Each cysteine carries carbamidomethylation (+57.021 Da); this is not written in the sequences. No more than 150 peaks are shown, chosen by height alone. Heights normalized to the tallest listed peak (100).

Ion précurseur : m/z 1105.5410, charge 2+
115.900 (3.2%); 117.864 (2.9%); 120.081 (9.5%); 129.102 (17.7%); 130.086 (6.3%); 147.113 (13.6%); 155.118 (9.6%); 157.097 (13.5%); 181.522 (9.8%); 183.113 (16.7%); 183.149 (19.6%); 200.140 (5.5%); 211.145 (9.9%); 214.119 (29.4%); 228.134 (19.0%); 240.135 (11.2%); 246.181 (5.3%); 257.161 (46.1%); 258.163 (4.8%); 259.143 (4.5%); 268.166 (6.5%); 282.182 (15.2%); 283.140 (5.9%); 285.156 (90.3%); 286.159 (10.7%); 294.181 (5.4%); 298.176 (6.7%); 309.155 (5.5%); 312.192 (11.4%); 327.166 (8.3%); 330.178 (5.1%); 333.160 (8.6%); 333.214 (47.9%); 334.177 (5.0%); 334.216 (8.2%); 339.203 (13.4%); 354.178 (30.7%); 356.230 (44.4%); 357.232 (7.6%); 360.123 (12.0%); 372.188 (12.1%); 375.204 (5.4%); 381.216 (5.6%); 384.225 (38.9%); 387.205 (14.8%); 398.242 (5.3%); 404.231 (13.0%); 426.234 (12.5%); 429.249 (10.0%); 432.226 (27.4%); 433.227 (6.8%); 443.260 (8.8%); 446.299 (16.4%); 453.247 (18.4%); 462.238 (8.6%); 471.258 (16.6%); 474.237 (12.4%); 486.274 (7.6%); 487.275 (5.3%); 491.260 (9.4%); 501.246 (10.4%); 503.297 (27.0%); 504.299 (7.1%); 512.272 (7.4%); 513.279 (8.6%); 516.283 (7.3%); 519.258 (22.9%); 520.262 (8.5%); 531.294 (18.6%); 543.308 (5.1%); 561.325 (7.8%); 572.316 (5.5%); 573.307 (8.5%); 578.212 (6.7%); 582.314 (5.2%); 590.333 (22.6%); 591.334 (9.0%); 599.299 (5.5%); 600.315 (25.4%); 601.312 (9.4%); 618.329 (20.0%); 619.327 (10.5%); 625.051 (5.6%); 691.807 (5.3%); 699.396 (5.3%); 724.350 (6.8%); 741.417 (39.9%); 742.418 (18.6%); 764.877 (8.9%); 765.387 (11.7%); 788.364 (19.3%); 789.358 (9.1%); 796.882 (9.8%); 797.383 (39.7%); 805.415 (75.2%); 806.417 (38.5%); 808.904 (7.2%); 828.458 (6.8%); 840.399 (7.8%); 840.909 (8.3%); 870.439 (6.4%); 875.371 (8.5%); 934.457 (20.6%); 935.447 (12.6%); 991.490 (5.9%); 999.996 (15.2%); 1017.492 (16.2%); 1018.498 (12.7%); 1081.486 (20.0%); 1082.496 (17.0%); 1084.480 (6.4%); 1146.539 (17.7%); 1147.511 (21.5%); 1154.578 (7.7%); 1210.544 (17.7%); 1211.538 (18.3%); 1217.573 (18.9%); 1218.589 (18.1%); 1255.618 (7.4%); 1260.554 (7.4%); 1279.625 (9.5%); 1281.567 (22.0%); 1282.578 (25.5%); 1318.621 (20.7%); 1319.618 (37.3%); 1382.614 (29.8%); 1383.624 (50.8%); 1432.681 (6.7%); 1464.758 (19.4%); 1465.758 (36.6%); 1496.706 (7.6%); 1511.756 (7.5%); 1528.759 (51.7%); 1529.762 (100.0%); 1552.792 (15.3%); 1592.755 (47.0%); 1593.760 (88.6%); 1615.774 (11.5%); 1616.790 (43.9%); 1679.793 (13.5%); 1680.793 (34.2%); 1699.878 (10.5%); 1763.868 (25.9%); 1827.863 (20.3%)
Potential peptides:
1. GVGAVFSPITAEM(+15.99)EPM(+15.99)DISVK - high, 99%
Molecular formula: C96H156N22O33S2 | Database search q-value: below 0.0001 | Protein: Uncharacterized protein (KIW84_046320, A0A9D4XL04) | Measured neutral mass: 2209.067 Da
Identified fragments:
immonium F: 120.081
a2: 129.102
y1-NH3: 130.086
y1: 147.113
b2: 157.097
b3: 214.119
internal VGA: 228.134
y2: 246.181
a4: 257.161
a4 iso1: 258.163
b4: 285.156
b4 iso1: 286.159
internal PIT-H2O: 294.181
internal SPI: 298.176
internal PIT: 312.192
y3: 333.214
internal VFS: 334.177
y3 iso1: 334.216
a5: 356.230
a5 iso1: 357.232
internal PM(+15.99)D: 360.123
internal GAVF: 375.204
b5: 384.225
y4: 446.299
a6: 503.297
a6 iso1: 504.299
internal PITAE: 512.272
b6-H2O: 513.279
b6: 531.294
y5-H2O: 543.308
y5: 561.325
a7: 590.333
a7 iso1: 591.334
b7-H2O: 600.315
b7: 618.329
b7 iso1: 619.327
y12^2: 691.807
y7-CH4SO: 741.417
y7-CH4SO iso1: 742.418
y14-NH3^2: 788.364
y14^2: 796.882
y7: 805.415
y7 iso1: 806.417
b9: 828.458
y15^2: 840.399
y8: 934.457
y9-CH4SO: 1017.492
y9-CH4SO iso1: 1018.498
y9: 1081.486
y9 iso1: 1082.496
y10-CH4SO: 1146.539
y10: 1210.544
y10 iso1: 1211.538
y11-CH4SO: 1217.573
y11: 1281.567
y11 iso1: 1282.578
y12-CH4SO: 1318.621
y12: 1382.614
y14-CH4SO: 1528.759
y14: 1592.755
y14 iso1: 1593.760
y15: 1679.793

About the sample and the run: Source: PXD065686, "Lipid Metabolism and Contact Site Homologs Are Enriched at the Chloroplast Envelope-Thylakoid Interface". The sample was prepared from Lathyrus oleraceus. Sample details: material: chloroplast membrane fraction; extract: sucrose gradient membrane fraction, in-gel tryptic digest. Cleaved with trypsin. The spectra were recorded on Orbitrap Eclipse.